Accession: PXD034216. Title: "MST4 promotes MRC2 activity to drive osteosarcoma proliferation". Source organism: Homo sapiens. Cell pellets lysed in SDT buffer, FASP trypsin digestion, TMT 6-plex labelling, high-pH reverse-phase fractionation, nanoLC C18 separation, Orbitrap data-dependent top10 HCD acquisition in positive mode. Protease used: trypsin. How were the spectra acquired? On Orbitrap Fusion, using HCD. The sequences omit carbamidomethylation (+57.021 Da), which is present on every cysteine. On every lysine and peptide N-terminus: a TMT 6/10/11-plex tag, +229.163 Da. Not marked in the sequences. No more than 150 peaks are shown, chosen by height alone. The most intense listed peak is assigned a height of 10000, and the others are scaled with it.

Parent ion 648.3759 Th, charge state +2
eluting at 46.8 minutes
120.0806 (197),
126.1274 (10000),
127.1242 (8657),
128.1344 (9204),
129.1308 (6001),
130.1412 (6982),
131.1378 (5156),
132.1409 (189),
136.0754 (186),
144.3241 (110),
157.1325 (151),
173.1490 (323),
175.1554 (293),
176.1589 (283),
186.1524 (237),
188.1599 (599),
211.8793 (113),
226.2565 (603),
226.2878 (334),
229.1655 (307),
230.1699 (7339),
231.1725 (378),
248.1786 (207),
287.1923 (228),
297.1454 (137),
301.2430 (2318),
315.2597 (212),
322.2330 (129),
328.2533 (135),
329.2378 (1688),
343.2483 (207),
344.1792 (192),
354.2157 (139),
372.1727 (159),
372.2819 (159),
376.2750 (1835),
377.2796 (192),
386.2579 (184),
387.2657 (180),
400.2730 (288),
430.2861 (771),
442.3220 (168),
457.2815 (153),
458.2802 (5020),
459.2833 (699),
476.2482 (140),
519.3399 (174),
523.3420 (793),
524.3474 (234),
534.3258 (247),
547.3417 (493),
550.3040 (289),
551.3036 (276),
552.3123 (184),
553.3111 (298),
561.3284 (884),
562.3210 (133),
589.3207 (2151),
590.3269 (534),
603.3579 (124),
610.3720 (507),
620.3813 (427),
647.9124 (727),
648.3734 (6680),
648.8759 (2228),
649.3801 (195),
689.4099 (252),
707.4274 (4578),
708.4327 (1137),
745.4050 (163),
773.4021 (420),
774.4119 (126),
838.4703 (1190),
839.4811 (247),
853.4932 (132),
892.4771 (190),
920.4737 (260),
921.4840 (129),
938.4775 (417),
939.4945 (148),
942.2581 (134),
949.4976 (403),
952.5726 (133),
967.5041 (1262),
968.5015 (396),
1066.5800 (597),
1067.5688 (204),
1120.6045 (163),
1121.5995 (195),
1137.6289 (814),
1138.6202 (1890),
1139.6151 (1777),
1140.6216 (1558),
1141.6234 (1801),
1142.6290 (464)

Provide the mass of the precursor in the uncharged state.
In daltons, 1294.737, from (m/z − 1.00728) × 2.

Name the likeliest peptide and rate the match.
{"VEMPSFK": "99%"}

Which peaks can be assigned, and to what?
120.0806 is imm F | 126.1274 is tag reporter | 127.1242 is tag reporter | 128.1344 is tag reporter | 129.1308 is tag reporter | 130.1412 is tag reporter | 131.1378 is tag reporter | 132.1409 is tag reporter isotope | 230.1699 is whole tag | 231.1725 is whole tag isotope | 301.2430 is a1+ | 329.2378 is b1+ | 354.2157 is y4++ | 376.2750 is y1+ | 377.2796 is y1+ isotope | 430.2861 is a2+ | 458.2802 is b2+ | 459.2833 is b2+ isotope | 523.3420 is y2+ | 524.3474 is y2+ isotope | 561.3284 is a3+ | 589.3207 is b3+ | 590.3269 is b3+ isotope | 610.3720 is y3+ | 648.3734 is prec++ | 648.8759 is prec++ isotope | 649.3801 is prec++ 2nd isotope | 689.4099 is y4-H2O+ | 707.4274 is y4+ | 708.4327 is y4+ isotope | 745.4050 is a5+ | 773.4021 is b5+ | 774.4119 is b5+ isotope | 838.4703 is y5+ | 839.4811 is y5+ isotope | 892.4771 is a6+ | 920.4737 is b6+ | 921.4840 is b6+ isotope | 949.4976 is y6-H2O+ | 967.5041 is y6+ | 968.5015 is y6+ isotope

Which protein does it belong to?
Protein AHNAK2 (AHNAK2, Q8IVF2), residues 919 to 925.

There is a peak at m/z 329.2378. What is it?
m/z 329.2378: b1+, the first residue (V), charge 1+.

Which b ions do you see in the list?
b1, b2, b3, b5 and b6.